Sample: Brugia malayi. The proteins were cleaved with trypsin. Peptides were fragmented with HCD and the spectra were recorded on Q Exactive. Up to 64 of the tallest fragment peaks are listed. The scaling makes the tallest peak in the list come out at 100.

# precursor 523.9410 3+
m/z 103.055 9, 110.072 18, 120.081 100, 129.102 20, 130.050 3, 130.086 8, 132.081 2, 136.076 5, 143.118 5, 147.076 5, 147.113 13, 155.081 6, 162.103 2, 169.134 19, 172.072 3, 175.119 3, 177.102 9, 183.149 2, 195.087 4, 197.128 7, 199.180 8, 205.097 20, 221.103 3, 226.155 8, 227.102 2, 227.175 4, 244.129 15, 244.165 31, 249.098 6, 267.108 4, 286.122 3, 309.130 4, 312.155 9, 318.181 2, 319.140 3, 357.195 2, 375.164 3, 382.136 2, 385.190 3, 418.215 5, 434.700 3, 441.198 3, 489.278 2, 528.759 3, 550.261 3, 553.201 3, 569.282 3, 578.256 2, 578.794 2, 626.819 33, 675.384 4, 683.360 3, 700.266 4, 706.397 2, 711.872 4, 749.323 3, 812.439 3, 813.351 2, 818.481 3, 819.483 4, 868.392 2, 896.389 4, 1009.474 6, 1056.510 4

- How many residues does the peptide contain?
  14 residues long.

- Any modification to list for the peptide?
  No, nothing to report.

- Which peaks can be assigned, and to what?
  147.113 → y_1
244.165 → y_2
675.384 → y_6
812.439 → y_7
1056.510 → y_9
528.759 → y_9++
626.819 → y_11++
418.215 → y_11+++
683.360 → y_12++
711.872 → y_13++
205.097 → b_2
318.181 → b_3
129.102 → y_1-H2O
130.086 → y_1-NH3
226.155 → y_2-H2O
569.282 → y_10-H2O++
177.102 → a_2
169.134 → internal PV-CO
172.072 → internal GN
195.087 → internal HG
197.128 → internal PV
249.098 → internal EH-H2O
267.108 → internal EH
309.130 → internal HGN
312.155 → internal PVD
319.140 → internal GNF
382.136 → internal DEH
441.198 → internal PVDE
578.256 → internal PVDEH
110.072 → imm. H
120.081 → imm. F

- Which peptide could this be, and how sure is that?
  FGLPVDEHGNFLPK
Confidence: 0.99